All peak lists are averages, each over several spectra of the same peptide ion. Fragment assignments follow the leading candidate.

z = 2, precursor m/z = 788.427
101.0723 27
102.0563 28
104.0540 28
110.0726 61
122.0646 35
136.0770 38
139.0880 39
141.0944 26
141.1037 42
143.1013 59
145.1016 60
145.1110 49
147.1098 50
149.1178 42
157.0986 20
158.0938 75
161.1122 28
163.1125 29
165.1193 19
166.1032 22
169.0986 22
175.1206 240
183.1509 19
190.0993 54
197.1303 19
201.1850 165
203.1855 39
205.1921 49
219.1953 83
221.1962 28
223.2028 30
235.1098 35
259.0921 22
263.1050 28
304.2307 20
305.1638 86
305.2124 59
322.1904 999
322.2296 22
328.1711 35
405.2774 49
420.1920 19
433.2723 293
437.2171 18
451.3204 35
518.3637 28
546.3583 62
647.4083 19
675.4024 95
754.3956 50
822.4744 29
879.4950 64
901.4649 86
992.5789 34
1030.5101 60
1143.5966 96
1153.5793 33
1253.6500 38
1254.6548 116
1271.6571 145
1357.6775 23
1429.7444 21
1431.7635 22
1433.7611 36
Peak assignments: 101.0723 Imm-Q, 102.0563 Imm-E, 158.0938 y1-NH3, 175.1206 y1, 235.1098 int(FD-CO), 263.1050 int(FD), 305.1638 y2-NH3, 305.2124 intact tag, 322.1904 y2, 405.2774 a1, 420.1920 y3-NH3, 433.2723 b1, 437.2171 y3, 518.3637 a2, 546.3583 b2, 647.4083 a3, 675.4024 b3, 754.3956 y6, 822.4744 b4, 879.4950 b5, 901.4649 y7, 992.5789 b6, 1030.5101 y8, 1143.5966 y9
Leading candidate: [+304.2054]-QLEFGLFDFR
P(correct): 0.99
Monoisotopic mass: 1574.8400 Da
Intensity explained: 60%
Bonds covered: 9 of 9
Species: Escherichia coli
Order not shown by the fragments: none

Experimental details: The sample under study is from Escherichia coli. Peptides were fragmented with HCD.